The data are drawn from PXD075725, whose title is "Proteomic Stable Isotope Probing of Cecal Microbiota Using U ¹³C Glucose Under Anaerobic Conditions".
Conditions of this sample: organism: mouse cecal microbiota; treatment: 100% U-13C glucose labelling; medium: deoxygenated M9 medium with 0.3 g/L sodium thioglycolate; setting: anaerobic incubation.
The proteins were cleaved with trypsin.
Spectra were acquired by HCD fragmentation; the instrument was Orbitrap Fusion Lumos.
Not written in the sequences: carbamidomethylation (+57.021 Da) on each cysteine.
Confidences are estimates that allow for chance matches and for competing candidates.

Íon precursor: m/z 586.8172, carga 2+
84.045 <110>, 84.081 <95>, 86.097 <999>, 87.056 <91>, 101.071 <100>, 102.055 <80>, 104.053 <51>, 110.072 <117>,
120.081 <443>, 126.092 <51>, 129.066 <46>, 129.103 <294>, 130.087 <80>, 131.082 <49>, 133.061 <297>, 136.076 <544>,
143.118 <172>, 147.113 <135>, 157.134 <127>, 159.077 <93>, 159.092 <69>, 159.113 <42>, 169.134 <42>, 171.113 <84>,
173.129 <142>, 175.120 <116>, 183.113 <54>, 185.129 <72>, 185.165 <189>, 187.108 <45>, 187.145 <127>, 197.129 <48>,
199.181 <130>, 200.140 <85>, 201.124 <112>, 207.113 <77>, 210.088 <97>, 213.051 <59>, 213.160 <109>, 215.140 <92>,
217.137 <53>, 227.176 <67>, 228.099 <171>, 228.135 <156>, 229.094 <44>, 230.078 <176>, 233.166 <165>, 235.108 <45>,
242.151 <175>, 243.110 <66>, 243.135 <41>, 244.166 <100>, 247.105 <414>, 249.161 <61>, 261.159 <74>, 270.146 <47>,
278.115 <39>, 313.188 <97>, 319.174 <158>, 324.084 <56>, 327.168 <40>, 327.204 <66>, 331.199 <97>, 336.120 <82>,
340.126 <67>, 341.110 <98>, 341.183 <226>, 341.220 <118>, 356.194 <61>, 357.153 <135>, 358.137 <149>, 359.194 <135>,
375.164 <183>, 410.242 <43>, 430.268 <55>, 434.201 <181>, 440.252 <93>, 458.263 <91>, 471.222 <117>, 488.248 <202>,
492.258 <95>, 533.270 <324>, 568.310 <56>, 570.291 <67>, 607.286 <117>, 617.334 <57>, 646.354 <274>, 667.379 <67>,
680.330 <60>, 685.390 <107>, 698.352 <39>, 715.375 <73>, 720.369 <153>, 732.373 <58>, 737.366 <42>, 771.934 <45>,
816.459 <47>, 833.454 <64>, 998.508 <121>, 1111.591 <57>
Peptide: ASSIVQVLQNN, 99%
Modified residues: none
Chemical formula: C49H85N15O18
Calculated monoisotopic mass: 1171.6197 Da
Matched intensity: 39%
Matched peaks:
84.045 → Q-NH3 immonium
86.097 → L/I immonium
87.056 → N immonium
101.071 → Q immonium
131.082 → a2
133.061 → y1
159.077 → b2
228.099 → b3-H2O
229.094 → y2-H2O
230.078 → y2-NH3
247.105 → y2
327.204 → int. VQV
331.199 → a4
341.183 → b4-H2O
341.220 → int. IVQ
356.194 → int. LQN
357.153 → y3-H2O
358.137 → y3-NH3
359.194 → b4
375.164 → y3
430.268 → a5
440.252 → b5-H2O
458.263 → b5
471.222 → y4-NH3
488.248 → y4
568.310 → b6-H2O
570.291 → y5-NH3
667.379 → b7-H2O
685.390 → b7
698.352 → y6-NH3
715.375 → y6